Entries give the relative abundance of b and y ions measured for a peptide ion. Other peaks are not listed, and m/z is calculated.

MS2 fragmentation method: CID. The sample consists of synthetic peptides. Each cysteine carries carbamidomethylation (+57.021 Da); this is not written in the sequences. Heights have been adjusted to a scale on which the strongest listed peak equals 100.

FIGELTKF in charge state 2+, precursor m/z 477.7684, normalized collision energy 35
166.086 11 y1
261.160 26 b2
294.181 4 y2
318.181 2 b3
395.229 11 y3
404.234 2 y7++
447.224 6 b4
508.313 7 y4
560.308 3 b5
637.356 2 y5
661.356 6 b6
694.377 100 y6
789.451 20 b7
807.461 2 y7

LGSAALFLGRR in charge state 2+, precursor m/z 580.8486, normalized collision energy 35
171.113 6 b2
175.119 44 y1
258.145 14 b3
324.701 25 y5++
329.182 14 b4
381.243 33 y6++
388.242 22 y3
400.219 50 b5
416.761 25 y7++
452.280 33 y8++
493.793 6 b10++
495.796 89 y9++
501.326 39 y4
513.303 14 b6
524.307 44 y10++
648.394 50 y5
660.372 17 b7
761.478 25 y6
773.456 8 b8
830.477 3 b9
832.515 17 y7
986.578 100 b10

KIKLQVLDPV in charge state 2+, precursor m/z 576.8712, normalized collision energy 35
215.139 78 y2
330.166 13 y3
370.281 7 b3
412.292 2 b7++
456.282 5 y8++
469.805 17 b8++
512.824 8 y9++
518.332 5 b9++
542.318 2 y5
611.424 7 b5
670.377 8 y6
710.492 7 b6
783.461 10 y7
823.576 20 b7
911.556 3 y8
938.603 100 b8
1024.640 8 y9

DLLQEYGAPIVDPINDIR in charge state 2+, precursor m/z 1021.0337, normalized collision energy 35
517.273 3 y4
599.304 4 b5
727.410 26 y6
762.367 9 b6
819.388 4 b7
842.437 29 y7
850.436 5 y15++
890.425 49 b8
906.978 2 y16++
941.505 12 y8
1054.589 1 y9
1100.562 7 b10
1151.642 100 y10
1199.631 19 b11
1222.679 11 y11
1279.700 27 y12
1314.658 10 b12
1442.764 12 y13
1524.794 3 b14
1571.806 4 y14
1866.948 4 b17

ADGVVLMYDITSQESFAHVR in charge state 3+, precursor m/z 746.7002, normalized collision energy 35
315.180 3 y5++
343.161 5 b4
442.230 5 b5
482.283 1 y4
487.246 2 y8++
530.762 3 y9++
555.314 4 b6
581.286 2 y10++
637.828 2 y11++
686.354 4 b7
695.341 8 y12++
716.384 5 y6
776.873 25 y13++
842.393 34 y14++
849.417 2 b8
898.935 69 y15++
948.470 100 y16++
998.004 2 y17++
1026.515 12 y18++

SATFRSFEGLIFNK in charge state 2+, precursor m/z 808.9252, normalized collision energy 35
260.124 1 b3
261.156 13 y2
408.224 36 y3
410.732 1 y7++
463.722 2 b8++
492.233 1 b9++
521.308 18 y4
548.775 5 b10++
563.294 9 b5
605.833 4 y10++
634.392 4 y5
650.326 3 b6
678.851 3 b12++
679.367 5 y11++
691.414 29 y6
729.891 9 y12++
735.872 3 b13++
765.409 7 y13++
797.394 10 b7
820.456 3 y7
926.437 39 b8
967.525 4 y8
983.458 13 b9
1054.557 8 y9
1096.542 62 b10
1209.626 100 b11
1210.658 64 y10
1356.695 41 b12
1357.726 28 y11
1470.738 15 b13